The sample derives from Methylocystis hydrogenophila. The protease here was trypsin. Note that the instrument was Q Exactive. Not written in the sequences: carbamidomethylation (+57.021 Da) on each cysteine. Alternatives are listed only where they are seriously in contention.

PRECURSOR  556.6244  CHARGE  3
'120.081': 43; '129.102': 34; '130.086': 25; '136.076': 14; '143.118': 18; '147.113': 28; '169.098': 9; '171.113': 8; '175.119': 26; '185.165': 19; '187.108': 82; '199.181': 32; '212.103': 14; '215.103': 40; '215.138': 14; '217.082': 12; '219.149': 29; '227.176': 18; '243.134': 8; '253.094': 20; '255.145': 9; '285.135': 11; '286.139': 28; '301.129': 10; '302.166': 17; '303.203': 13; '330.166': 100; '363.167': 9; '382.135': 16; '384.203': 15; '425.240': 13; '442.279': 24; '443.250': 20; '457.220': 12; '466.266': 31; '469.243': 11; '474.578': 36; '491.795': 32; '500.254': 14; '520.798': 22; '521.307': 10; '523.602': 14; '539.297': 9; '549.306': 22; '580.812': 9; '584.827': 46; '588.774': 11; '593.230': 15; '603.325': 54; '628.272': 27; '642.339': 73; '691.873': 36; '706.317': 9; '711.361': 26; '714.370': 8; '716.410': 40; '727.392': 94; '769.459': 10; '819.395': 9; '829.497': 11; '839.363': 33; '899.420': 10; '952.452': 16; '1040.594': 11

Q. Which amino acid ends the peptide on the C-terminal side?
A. Lysine (K).

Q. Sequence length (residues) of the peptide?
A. It contains 14 residues.

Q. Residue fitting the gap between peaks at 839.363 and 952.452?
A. Here the gap is 113.089, a match for leucine or isoleucine (L/I) with its residue mass of 113.084.

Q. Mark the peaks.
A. y1 (147.113) | y3 (303.203) | y4 (466.266) | y5 (603.325) | y5++ (302.166) | y6 (716.410) | y7 (829.497) | y9 (1040.594) | y9++ (520.798) | y12++ (711.361) | y12+++ (474.578) | y13+++ (523.602) | b3 (384.203) | b5 (628.272) | b6++ (363.167) | b7 (839.363) | b8 (952.452) | y1-H2O (129.102) | y1-NH3 (130.086) | a2 (219.149) | int. HDE (382.135) | int. HYGV (457.220) | imm(F) (120.081) | imm(Y) (136.076)

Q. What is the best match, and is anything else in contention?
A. VFHDEPNILHYGVK, probability 99%